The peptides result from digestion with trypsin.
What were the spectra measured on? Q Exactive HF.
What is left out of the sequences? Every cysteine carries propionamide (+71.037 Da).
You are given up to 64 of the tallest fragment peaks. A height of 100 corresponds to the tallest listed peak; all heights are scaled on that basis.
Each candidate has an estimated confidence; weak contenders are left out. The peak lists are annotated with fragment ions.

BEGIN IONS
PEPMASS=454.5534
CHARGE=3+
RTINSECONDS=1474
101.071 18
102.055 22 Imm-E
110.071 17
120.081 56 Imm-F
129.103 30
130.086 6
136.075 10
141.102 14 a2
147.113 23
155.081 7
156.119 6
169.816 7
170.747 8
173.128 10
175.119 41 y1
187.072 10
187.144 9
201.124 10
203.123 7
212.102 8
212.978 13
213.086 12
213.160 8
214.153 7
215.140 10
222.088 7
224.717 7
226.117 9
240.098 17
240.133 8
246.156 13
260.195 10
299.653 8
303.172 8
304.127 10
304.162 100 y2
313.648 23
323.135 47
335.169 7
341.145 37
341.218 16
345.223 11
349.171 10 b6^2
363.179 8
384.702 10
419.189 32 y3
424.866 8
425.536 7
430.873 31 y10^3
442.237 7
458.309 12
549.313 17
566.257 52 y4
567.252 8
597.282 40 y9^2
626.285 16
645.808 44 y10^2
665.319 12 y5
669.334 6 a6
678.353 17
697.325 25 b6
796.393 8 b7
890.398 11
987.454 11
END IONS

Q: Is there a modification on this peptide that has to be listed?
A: No reportable modification.

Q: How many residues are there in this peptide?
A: The peptide is 11 residues long.

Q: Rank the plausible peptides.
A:
  APNREEVFDER - 99%